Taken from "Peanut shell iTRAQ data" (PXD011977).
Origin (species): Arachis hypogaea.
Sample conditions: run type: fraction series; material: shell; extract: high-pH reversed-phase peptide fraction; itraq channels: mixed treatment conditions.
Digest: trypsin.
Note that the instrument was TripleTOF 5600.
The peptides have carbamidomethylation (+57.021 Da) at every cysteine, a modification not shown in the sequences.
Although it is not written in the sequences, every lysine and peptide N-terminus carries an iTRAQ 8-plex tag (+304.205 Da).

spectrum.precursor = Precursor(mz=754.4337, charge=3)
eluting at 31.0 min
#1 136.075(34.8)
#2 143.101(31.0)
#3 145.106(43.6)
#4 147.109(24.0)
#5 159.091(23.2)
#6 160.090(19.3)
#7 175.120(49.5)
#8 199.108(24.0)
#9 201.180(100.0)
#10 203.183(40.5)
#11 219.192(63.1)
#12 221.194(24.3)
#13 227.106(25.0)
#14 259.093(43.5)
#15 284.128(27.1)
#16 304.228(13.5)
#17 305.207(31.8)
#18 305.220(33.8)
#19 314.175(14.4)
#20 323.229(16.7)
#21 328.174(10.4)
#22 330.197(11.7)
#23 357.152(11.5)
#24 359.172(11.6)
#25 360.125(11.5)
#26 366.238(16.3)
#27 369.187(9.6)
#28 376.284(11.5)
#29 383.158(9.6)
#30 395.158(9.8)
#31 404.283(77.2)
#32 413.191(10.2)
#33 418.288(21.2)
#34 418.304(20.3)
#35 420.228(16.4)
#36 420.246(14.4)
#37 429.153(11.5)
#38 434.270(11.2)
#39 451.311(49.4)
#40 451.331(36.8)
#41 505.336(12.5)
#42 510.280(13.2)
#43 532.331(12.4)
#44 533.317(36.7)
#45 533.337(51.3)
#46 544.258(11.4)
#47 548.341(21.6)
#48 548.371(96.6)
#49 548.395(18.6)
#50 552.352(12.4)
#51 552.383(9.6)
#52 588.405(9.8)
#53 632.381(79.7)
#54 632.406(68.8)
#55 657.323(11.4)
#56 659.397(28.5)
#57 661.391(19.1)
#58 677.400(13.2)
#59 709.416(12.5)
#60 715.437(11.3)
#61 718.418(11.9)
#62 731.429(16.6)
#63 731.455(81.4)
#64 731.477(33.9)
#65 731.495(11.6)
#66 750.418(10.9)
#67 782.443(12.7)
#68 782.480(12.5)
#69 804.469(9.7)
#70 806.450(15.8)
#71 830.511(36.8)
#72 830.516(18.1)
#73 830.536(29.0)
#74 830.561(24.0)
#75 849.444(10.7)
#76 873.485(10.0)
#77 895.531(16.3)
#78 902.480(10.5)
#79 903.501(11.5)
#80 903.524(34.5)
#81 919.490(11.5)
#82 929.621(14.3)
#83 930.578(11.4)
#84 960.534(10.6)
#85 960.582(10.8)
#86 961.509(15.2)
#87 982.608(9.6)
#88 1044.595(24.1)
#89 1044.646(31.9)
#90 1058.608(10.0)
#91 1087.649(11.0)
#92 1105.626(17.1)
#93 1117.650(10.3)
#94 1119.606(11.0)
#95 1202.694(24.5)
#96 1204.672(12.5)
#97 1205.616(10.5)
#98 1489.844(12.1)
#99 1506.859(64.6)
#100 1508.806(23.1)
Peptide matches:
1. VEVVVVDVSAGPEEPK (confidence 0.99)
Modified residues: only the fixed ones
Elemental formula: C87[13C]14H169N23[15N]2O32
Error: +0.7 ppm
Explained intensity: 24%
Bond coverage: 11 of 15
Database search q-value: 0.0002
From protein: Uncharacterized protein (Ahy_A01g004804, A0A445EXA4)
Location: 136-151
Organism: Arachis hypogaea
Precursor neutral mass: 2260.279 Da
Peak labels:
- 548.371: y2
- 731.455: b4
- 632.381: b3
- 404.283: b1
- 451.311: y1
- 533.317: b2
- 830.536: b5
- 659.397: y3-H2O
- 806.450: y4
- 677.400: y3
- 505.336: a2
- 330.197: y3-H2O++
- 376.284: a1
- 903.501: y5
- 960.534: y6